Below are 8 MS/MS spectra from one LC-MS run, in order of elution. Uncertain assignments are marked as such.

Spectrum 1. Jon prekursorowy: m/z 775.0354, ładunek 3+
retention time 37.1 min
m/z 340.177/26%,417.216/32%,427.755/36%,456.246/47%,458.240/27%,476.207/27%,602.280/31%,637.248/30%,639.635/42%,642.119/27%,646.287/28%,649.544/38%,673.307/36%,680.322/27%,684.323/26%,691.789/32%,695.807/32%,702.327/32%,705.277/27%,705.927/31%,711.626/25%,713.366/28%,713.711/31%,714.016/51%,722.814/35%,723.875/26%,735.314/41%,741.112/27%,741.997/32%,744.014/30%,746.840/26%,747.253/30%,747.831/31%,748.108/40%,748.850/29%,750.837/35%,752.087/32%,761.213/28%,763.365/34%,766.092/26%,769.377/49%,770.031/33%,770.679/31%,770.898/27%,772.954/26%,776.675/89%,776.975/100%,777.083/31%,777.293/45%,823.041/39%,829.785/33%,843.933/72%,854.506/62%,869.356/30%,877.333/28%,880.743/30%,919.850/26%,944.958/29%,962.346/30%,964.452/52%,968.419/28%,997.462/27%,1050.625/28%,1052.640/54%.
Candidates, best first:
* S(ph)PGGHSDGASPRSPVPTTLPGLR 45%
* SPGGHS(ph)DGASPRSPVPTTLPGLR 10%
The peaks do not settle the modification site.
What each peak is (top candidate):
m/z 340.177/26% (unknown),417.216/32% (unknown),427.755/36% (y8 2+),456.246/47% (unknown),458.240/27% (unknown),476.207/27% (unknown),602.280/31% (unknown),637.248/30% (b13 2+),639.635/42% (unknown),642.119/27% (unknown),646.287/28% (unknown),649.544/38% (unknown),673.307/36% (unknown),680.322/27% (unknown),684.323/26% (unknown),691.789/32% (unknown),695.807/32% (unknown),702.327/32% (unknown),705.277/27% (unknown),705.927/31% (unknown),711.626/25% (unknown),713.366/28% (unknown),713.711/31% (unknown),714.016/51% (unknown),722.814/35% (unknown),723.875/26% (unknown),735.314/41% (b15 2+),741.112/27% (unknown),741.997/32% (unknown),744.014/30% (unknown),746.840/26% (unknown),747.253/30% (unknown),747.831/31% (unknown),748.108/40% (unknown),748.850/29% (unknown),750.837/35% (unknown),752.087/32% (unknown),761.213/28% (unknown),763.365/34% (unknown),766.092/26% (unknown),769.377/49% (unknown),770.031/33% (unknown),770.679/31% (unknown),770.898/27% (unknown),772.954/26% (unknown),776.675/89% (unknown),776.975/100% (unknown),777.083/31% (unknown),777.293/45% (unknown),823.041/39% (unknown),829.785/33% (unknown),843.933/72% (unknown),854.506/62% (y8),869.356/30% (unknown),877.333/28% (unknown),880.743/30% (unknown),919.850/26% (unknown),944.958/29% (unknown),962.346/30% (unknown),964.452/52% (unknown),968.419/28% (unknown),997.462/27% (unknown),1050.625/28% (y10),1052.640/54% (unknown).

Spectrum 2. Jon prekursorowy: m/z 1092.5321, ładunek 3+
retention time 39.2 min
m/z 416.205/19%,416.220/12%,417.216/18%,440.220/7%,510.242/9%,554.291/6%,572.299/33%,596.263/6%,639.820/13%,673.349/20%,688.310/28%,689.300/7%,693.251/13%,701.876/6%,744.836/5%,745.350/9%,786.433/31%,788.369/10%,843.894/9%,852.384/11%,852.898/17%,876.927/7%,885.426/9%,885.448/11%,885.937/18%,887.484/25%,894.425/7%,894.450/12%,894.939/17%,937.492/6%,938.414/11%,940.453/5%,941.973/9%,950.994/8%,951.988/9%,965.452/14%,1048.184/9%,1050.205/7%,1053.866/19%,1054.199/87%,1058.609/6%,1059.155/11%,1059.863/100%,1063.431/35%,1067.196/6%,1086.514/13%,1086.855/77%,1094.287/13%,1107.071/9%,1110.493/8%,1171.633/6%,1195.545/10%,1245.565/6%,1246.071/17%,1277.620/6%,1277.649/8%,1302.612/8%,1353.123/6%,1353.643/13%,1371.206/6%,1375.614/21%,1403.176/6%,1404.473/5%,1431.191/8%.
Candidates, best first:
* KATDGVTLTGINQTGDQSLPSKPSSVS(ph)SYEK 35%
* KATDGVTLTGINQTGDQSLPSKPSSVSS(ph)YEK 30%
* KATDGVTLTGINQTGDQSLPSKPSSVSSY(ph)EK 10%
* KATDGVTLTGINQTGDQSLPSKPSS(ph)VSSYEK 10%
The peaks do not settle the modification site.
Organism: Homo sapiens
What each peak is (top candidate):
m/z 416.205/19% (unknown),416.220/12% (b4),417.216/18% (unknown),440.220/7% (unknown),510.242/9% (unknown),554.291/6% (b6-H2O),572.299/33% (b6),596.263/6% (y10 2+),639.820/13% (unknown),673.349/20% (b7),688.310/28% (y12 2+),689.300/7% (unknown),693.251/13% (y5),701.876/6% (unknown),744.836/5% (unknown),745.350/9% (unknown),786.433/31% (b8),788.369/10% (y14 2+),843.894/9% (y15-NH3 2+),852.384/11% (y15 2+),852.898/17% (unknown),876.927/7% (unknown),885.426/9% (b18-H2O 2+),885.448/11% (unknown),885.937/18% (b18-NH3 2+),887.484/25% (b9),894.425/7% (unknown),894.450/12% (b18 2+),894.939/17% (unknown),937.492/6% (unknown),938.414/11% (y17 2+),940.453/5% (unknown),941.973/9% (b19-H2O 2+),950.994/8% (b19 2+),951.988/9% (unknown),965.452/14% (y9-H3PO4),1048.184/9% (unknown),1050.205/7% (unknown),1053.866/19% (unknown),1054.199/87% (unknown),1058.609/6% (unknown),1059.155/11% (unknown),1059.863/100% (parent-H3PO4 3+),1063.431/35% (y9),1067.196/6% (unknown),1086.514/13% (parent-H2O 3+),1086.855/77% (parent-NH3 3+),1094.287/13% (unknown),1107.071/9% (b22 2+),1110.493/8% (unknown),1171.633/6% (b12),1195.545/10% (unknown),1245.565/6% (y23 2+),1246.071/17% (y23 2+ iso1),1277.620/6% (unknown),1277.649/8% (y12-H3PO4),1302.612/8% (unknown),1353.123/6% (unknown),1353.643/13% (unknown),1371.206/6% (unknown),1375.614/21% (y12),1403.176/6% (unknown),1404.473/5% (unknown),1431.191/8% (unknown).

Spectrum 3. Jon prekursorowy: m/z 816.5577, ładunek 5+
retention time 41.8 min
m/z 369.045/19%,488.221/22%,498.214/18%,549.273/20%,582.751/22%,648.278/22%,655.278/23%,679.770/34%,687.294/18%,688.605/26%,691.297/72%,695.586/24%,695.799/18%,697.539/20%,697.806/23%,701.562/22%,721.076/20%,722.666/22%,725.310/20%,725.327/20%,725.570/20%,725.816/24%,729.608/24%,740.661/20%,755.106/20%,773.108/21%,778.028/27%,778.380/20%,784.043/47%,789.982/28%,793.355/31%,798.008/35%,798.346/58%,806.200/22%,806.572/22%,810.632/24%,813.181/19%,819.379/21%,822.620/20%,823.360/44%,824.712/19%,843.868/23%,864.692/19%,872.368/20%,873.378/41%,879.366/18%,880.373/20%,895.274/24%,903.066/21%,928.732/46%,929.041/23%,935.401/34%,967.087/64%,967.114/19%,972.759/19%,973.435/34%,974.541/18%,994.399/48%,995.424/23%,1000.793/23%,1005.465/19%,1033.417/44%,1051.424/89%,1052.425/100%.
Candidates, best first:
* EDSC(cam)HRLS(ph)PVKGEFHQEFQPEPSLLGDSTNSGEER 50%
* EDS(ph)C(cam)HRLSPVKGEFHQEFQPEPSLLGDSTNSGEER 10%
The peaks do not settle the modification site.
What each peak is (top candidate):
m/z 369.045/19% (unknown),488.221/22% (unknown),498.214/18% (unknown),549.273/20% (unknown),582.751/22% (y11 2+),648.278/22% (unknown),655.278/23% (unknown),679.770/34% (unknown),687.294/18% (unknown),688.605/26% (unknown),691.297/72% (y6),695.586/24% (unknown),695.799/18% (unknown),697.539/20% (unknown),697.806/23% (unknown),701.562/22% (unknown),721.076/20% (unknown),722.666/22% (unknown),725.310/20% (unknown),725.327/20% (unknown),725.570/20% (unknown),725.816/24% (unknown),729.608/24% (unknown),740.661/20% (unknown),755.106/20% (unknown),773.108/21% (unknown),778.028/27% (unknown),778.380/20% (unknown),784.043/47% (unknown),789.982/28% (unknown),793.355/31% (unknown),798.008/35% (b19 3+),798.346/58% (b19 3+ iso1),806.200/22% (unknown),806.572/22% (unknown),810.632/24% (unknown),813.181/19% (unknown),819.379/21% (unknown),822.620/20% (unknown),823.360/44% (unknown),824.712/19% (unknown),843.868/23% (unknown),864.692/19% (unknown),872.368/20% (unknown),873.378/41% (b21 3+),879.366/18% (y8),880.373/20% (b7-H2O),895.274/24% (unknown),903.066/21% (unknown),928.732/46% (unknown),929.041/23% (unknown),935.401/34% (unknown),967.087/64% (unknown),967.114/19% (unknown),972.759/19% (unknown),973.435/34% (y18-NH3 2+),974.541/18% (unknown),994.399/48% (y9),995.424/23% (unknown),1000.793/23% (unknown),1005.465/19% (y27 3+),1033.417/44% (y10-H2O),1051.424/89% (y10),1052.425/100% (y10 iso1).

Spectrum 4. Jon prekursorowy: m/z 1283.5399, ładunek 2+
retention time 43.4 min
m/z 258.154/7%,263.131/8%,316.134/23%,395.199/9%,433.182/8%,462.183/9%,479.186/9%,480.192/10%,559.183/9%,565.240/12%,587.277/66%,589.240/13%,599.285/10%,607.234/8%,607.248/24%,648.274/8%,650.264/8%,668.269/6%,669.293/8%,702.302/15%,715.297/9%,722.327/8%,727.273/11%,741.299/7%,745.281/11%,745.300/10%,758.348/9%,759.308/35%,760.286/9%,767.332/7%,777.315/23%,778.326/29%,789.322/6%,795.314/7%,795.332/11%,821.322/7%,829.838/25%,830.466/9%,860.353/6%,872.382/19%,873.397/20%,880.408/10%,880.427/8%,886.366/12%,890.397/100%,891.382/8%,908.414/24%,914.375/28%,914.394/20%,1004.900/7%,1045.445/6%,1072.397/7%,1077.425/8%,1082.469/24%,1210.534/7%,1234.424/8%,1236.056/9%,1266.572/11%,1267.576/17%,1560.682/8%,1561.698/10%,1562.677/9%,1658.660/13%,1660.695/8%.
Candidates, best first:
* EWYQSTIPQS(ph)PSPAPDDPEEGR 80%
* EWYQSTIPQSPS(ph)PAPDDPEEGR 10%
The peaks do not settle the modification site.
Organism: Homo sapiens
What each peak is (top candidate):
m/z 258.154/7% (unknown),263.131/8% (unknown),316.134/23% (b2),395.199/9% (unknown),433.182/8% (unknown),462.183/9% (unknown),479.186/9% (b3),480.192/10% (unknown),559.183/9% (unknown),565.240/12% (internal WYQS),587.277/66% (y5),589.240/13% (b4-H2O),599.285/10% (unknown),607.234/8% (unknown),607.248/24% (b4),648.274/8% (unknown),650.264/8% (unknown),668.269/6% (unknown),669.293/8% (unknown),702.302/15% (y6),715.297/9% (unknown),722.327/8% (unknown),727.273/11% (unknown),741.299/7% (unknown),745.281/11% (unknown),745.300/10% (unknown),758.348/9% (unknown),759.308/35% (unknown),760.286/9% (unknown),767.332/7% (a6),777.315/23% (b6-H2O),778.326/29% (unknown),789.322/6% (unknown),795.314/7% (unknown),795.332/11% (b6),821.322/7% (y15-NH3 2+),829.838/25% (y15 2+),830.466/9% (unknown),860.353/6% (unknown),872.382/19% (unknown),873.397/20% (unknown),880.408/10% (unknown),880.427/8% (unknown),886.366/12% (y16 2+),890.397/100% (b7-H2O),891.382/8% (b7-NH3),908.414/24% (b7),914.375/28% (unknown),914.394/20% (y8),1004.900/7% (unknown),1045.445/6% (unknown),1072.397/7% (unknown),1077.425/8% (unknown),1082.469/24% (y10),1210.534/7% (unknown),1234.424/8% (unknown),1236.056/9% (unknown),1266.572/11% (y12),1267.576/17% (y12 iso1),1560.682/8% (y15-H3PO4),1561.698/10% (y15-H3PO4 iso1),1562.677/9% (unknown),1658.660/13% (y15),1660.695/8% (unknown).

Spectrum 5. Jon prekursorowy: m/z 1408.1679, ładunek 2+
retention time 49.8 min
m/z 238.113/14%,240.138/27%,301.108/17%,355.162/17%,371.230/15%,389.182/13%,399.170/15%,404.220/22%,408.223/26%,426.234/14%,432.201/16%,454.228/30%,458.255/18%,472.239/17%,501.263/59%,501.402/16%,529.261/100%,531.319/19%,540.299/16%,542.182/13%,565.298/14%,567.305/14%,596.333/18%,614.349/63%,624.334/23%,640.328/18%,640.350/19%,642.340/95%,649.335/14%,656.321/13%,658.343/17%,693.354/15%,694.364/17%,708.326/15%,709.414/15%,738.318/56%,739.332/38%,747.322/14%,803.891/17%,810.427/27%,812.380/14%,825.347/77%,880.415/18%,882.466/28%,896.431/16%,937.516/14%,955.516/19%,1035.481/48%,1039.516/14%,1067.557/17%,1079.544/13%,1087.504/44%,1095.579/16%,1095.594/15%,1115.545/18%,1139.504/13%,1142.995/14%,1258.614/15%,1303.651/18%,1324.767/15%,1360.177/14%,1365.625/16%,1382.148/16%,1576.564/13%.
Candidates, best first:
* LPSSSGLPAADVSPATAEEPLSPST(ph)PTR 50%
* LPSSSGLPAADVSPATAEEPLSPSTPT(ph)R 20%
* LPSSSGLPAADVSPATAEEPLSPS(ph)TPTR 15%
The peaks do not settle the modification site.
Organism: Homo sapiens
What each peak is (top candidate):
m/z 238.113/14% (unknown),240.138/27% (unknown),301.108/17% (unknown),355.162/17% (internal PAAD),371.230/15% (unknown),389.182/13% (unknown),399.170/15% (unknown),404.220/22% (unknown),408.223/26% (unknown),426.234/14% (unknown),432.201/16% (unknown),454.228/30% (b5-H2O),458.255/18% (unknown),472.239/17% (b5),501.263/59% (a6),501.402/16% (unknown),529.261/100% (b6),531.319/19% (unknown),540.299/16% (unknown),542.182/13% (unknown),565.298/14% (unknown),567.305/14% (unknown),596.333/18% (unknown),614.349/63% (a7),624.334/23% (b7-H2O),640.328/18% (unknown),640.350/19% (unknown),642.340/95% (b7),649.335/14% (unknown),656.321/13% (unknown),658.343/17% (unknown),693.354/15% (unknown),694.364/17% (unknown),708.326/15% (unknown),709.414/15% (unknown),738.318/56% (y6),739.332/38% (unknown),747.322/14% (unknown),803.891/17% (unknown),810.427/27% (b9),812.380/14% (unknown),825.347/77% (y7),880.415/18% (unknown),882.466/28% (unknown),896.431/16% (unknown),937.516/14% (y9-H3PO4),955.516/19% (unknown),1035.481/48% (y9),1039.516/14% (unknown),1067.557/17% (unknown),1079.544/13% (unknown),1087.504/44% (y21 2+),1095.579/16% (b12),1095.594/15% (unknown),1115.545/18% (unknown),1139.504/13% (unknown),1142.995/14% (unknown),1258.614/15% (unknown),1303.651/18% (unknown),1324.767/15% (unknown),1360.177/14% (unknown),1365.625/16% (unknown),1382.148/16% (unknown),1576.564/13% (unknown).

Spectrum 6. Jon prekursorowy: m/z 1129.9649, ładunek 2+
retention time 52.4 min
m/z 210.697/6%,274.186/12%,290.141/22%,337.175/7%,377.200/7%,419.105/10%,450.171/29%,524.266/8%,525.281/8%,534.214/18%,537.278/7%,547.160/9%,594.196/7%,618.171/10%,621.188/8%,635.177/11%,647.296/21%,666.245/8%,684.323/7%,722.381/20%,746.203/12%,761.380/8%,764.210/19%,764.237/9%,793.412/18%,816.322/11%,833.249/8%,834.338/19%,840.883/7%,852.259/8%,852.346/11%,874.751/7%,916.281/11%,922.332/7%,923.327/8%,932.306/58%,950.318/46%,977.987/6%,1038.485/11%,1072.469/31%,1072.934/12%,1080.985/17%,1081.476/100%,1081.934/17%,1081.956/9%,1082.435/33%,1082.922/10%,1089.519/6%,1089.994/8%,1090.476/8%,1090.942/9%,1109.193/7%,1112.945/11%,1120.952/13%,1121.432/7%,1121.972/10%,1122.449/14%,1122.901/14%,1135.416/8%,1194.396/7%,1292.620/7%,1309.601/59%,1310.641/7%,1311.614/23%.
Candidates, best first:
* HNS(ph)ESESVPSSMFILEDDR 90%
* HNSES(ph)ESVPSSMFILEDDR 10%
The peaks do not settle the modification site.
Theoretical neutral mass: 2257.9199 Da
Mass error: -2.0 ppm
Organism: Homo sapiens
What each peak is (top candidate):
m/z 210.697/6% (unknown),274.186/12% (unknown),290.141/22% (y2),337.175/7% (unknown),377.200/7% (unknown),419.105/10% (b3),450.171/29% (b4-H3PO4),524.266/8% (unknown),525.281/8% (unknown),534.214/18% (y4),537.278/7% (unknown),547.160/9% (unknown),594.196/7% (unknown),618.171/10% (unknown),621.188/8% (unknown),635.177/11% (b5),647.296/21% (y5),666.245/8% (b6-H3PO4),684.323/7% (unknown),722.381/20% (unknown),746.203/12% (b6-H2O),761.380/8% (unknown),764.210/19% (unknown),764.237/9% (unknown),793.412/18% (unknown),816.322/11% (unknown),833.249/8% (unknown),834.338/19% (unknown),840.883/7% (unknown),852.259/8% (unknown),852.346/11% (b8-H3PO4),874.751/7% (unknown),916.281/11% (unknown),922.332/7% (unknown),923.327/8% (unknown),932.306/58% (b8-H2O),950.318/46% (b8),977.987/6% (unknown),1038.485/11% (y8),1072.469/31% (unknown),1072.934/12% (unknown),1080.985/17% (unknown),1081.476/100% (unknown),1081.934/17% (unknown),1081.956/9% (unknown),1082.435/33% (unknown),1082.922/10% (unknown),1089.519/6% (unknown),1089.994/8% (unknown),1090.476/8% (unknown),1090.942/9% (unknown),1109.193/7% (unknown),1112.945/11% (unknown),1120.952/13% (parent-H2O 2+),1121.432/7% (unknown),1121.972/10% (unknown),1122.449/14% (unknown),1122.901/14% (unknown),1135.416/8% (unknown),1194.396/7% (unknown),1292.620/7% (unknown),1309.601/59% (y11),1310.641/7% (unknown),1311.614/23% (unknown).

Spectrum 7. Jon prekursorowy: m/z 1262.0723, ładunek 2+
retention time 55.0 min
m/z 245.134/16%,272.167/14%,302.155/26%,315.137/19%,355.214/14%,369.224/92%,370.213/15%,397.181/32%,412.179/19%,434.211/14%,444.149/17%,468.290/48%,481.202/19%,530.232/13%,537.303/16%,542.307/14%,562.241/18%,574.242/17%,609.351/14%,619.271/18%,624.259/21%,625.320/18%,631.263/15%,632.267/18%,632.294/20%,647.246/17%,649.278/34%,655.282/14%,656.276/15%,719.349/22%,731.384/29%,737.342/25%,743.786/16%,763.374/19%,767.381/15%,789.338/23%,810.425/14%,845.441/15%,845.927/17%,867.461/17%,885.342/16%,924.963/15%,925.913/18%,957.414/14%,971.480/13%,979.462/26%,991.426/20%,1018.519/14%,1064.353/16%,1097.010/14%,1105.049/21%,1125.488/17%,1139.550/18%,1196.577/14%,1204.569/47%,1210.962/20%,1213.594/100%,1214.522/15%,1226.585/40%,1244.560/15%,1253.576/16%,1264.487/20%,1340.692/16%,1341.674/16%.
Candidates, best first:
* ESPFSTSAS(ph)PLLSGSQHFDVPPR 70%
* ESPFSTS(ph)ASPLLSGSQHFDVPPR 10%
The peaks do not settle the modification site.
What each peak is (top candidate):
m/z 245.134/16% (unknown),272.167/14% (y2),302.155/26% (unknown),315.137/19% (unknown),355.214/14% (unknown),369.224/92% (y3),370.213/15% (unknown),397.181/32% (unknown),412.179/19% (unknown),434.211/14% (unknown),444.149/17% (unknown),468.290/48% (y4),481.202/19% (unknown),530.232/13% (unknown),537.303/16% (unknown),542.307/14% (unknown),562.241/18% (unknown),574.242/17% (unknown),609.351/14% (unknown),619.271/18% (unknown),624.259/21% (unknown),625.320/18% (unknown),631.263/15% (b6-H2O),632.267/18% (unknown),632.294/20% (unknown),647.246/17% (unknown),649.278/34% (b6),655.282/14% (unknown),656.276/15% (unknown),719.349/22% (unknown),731.384/29% (unknown),737.342/25% (unknown),743.786/16% (unknown),763.374/19% (unknown),767.381/15% (unknown),789.338/23% (b8-H2O),810.425/14% (unknown),845.441/15% (y16-H3PO4 2+),845.927/17% (unknown),867.461/17% (unknown),885.342/16% (unknown),924.963/15% (unknown),925.913/18% (unknown),957.414/14% (unknown),971.480/13% (unknown),979.462/26% (unknown),991.426/20% (unknown),1018.519/14% (unknown),1064.353/16% (unknown),1097.010/14% (unknown),1105.049/21% (y21-H3PO4 2+),1125.488/17% (unknown),1139.550/18% (y10),1196.577/14% (unknown),1204.569/47% (unknown),1210.962/20% (unknown),1213.594/100% (unknown),1214.522/15% (unknown),1226.585/40% (y11),1244.560/15% (unknown),1253.576/16% (unknown),1264.487/20% (unknown),1340.692/16% (unknown),1341.674/16% (unknown).

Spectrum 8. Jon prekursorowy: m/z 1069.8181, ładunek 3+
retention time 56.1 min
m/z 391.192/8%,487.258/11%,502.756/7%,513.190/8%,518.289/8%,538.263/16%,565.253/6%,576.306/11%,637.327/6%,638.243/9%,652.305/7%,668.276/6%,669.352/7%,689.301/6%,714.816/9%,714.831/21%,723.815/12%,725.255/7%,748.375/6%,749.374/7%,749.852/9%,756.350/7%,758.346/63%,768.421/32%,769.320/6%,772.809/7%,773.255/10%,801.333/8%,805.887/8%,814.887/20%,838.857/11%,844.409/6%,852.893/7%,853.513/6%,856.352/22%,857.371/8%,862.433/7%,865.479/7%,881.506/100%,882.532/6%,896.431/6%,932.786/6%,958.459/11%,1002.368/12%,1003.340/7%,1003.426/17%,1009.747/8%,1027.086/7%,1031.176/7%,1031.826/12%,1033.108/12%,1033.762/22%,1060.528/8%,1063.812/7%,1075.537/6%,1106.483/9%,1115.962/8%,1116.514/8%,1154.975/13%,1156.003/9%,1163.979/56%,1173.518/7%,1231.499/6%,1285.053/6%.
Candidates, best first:
* VVLGDGVQLPPGDYSTT(ph)PGGTLFSTT(ph)PGGTR 60%
* VVLGDGVQLPPGDYS(ph)TTPGGTLFSTT(ph)PGGTR 10%
* VVLGDGVQLPPGDYST(ph)TPGGTLFSTT(ph)PGGTR 10%
The peaks do not settle the modification site.
What each peak is (top candidate):
m/z 391.192/8% (unknown),487.258/11% (y5),502.756/7% (unknown),513.190/8% (unknown),518.289/8% (unknown),538.263/16% (unknown),565.253/6% (unknown),576.306/11% (unknown),637.327/6% (unknown),638.243/9% (unknown),652.305/7% (unknown),668.276/6% (y6),669.352/7% (unknown),689.301/6% (unknown),714.816/9% (unknown),714.831/21% (y14 2+),723.815/12% (unknown),725.255/7% (unknown),748.375/6% (unknown),749.374/7% (unknown),749.852/9% (unknown),756.350/7% (y15-H3PO4 2+),758.346/63% (unknown),768.421/32% (b8),769.320/6% (y7),772.809/7% (unknown),773.255/10% (unknown),801.333/8% (unknown),805.887/8% (unknown),814.887/20% (unknown),838.857/11% (unknown),844.409/6% (unknown),852.893/7% (unknown),853.513/6% (a9),856.352/22% (y8),857.371/8% (unknown),862.433/7% (unknown),865.479/7% (unknown),881.506/100% (b9),882.532/6% (unknown),896.431/6% (unknown),932.786/6% (unknown),958.459/11% (unknown),1002.368/12% (unknown),1003.340/7% (unknown),1003.426/17% (y9),1009.747/8% (unknown),1027.086/7% (unknown),1031.176/7% (unknown),1031.826/12% (unknown),1033.108/12% (unknown),1033.762/22% (unknown),1060.528/8% (unknown),1063.812/7% (parent-H2O 3+),1075.537/6% (unknown),1106.483/9% (unknown),1115.962/8% (unknown),1116.514/8% (y10),1154.975/13% (y22-H2O 2+),1156.003/9% (unknown),1163.979/56% (y22 2+),1173.518/7% (unknown),1231.499/6% (unknown),1285.053/6% (unknown).

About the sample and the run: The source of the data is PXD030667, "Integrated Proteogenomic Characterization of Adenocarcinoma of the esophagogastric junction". The origin of the sample is Homo sapiens. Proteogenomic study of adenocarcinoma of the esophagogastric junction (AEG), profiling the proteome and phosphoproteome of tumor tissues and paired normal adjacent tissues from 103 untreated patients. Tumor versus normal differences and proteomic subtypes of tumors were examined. The digesting enzyme was trypsin. Mass spectrometer used: autoflex.